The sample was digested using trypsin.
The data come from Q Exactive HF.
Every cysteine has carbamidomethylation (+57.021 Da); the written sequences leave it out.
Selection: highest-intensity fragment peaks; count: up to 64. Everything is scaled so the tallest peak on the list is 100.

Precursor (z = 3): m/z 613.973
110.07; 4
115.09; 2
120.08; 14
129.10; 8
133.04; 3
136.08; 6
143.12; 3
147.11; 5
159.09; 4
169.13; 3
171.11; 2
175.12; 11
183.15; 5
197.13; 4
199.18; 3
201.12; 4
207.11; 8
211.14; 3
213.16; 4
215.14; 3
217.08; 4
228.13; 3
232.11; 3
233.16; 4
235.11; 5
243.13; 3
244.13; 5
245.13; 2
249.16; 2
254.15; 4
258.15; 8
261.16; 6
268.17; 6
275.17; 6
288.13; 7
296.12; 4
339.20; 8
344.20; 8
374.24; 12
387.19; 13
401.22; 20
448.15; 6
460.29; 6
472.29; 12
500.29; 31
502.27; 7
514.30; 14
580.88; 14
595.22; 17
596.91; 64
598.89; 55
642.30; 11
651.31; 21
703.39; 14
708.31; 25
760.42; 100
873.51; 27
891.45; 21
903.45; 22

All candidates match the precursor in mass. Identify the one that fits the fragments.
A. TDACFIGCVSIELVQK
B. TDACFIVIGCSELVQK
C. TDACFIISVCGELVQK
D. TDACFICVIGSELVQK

D, that is, TDACFICVIGSELVQK. How many b and y ions match? 7 for A, 8 for B, 7 for C and 10 for D.

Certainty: confident
What each peak is: 120.08 imm F, 129.10 y1-H2O, 133.04 imm C(cam), 147.11 y1, 217.08 b2, 258.15 y2-NH3, 275.17 y2, 374.24 y3, 387.19 int IGSE, 448.15 b4, 595.22 b5, 703.39 y6, 708.31 b6, 760.42 y7, 873.51 y8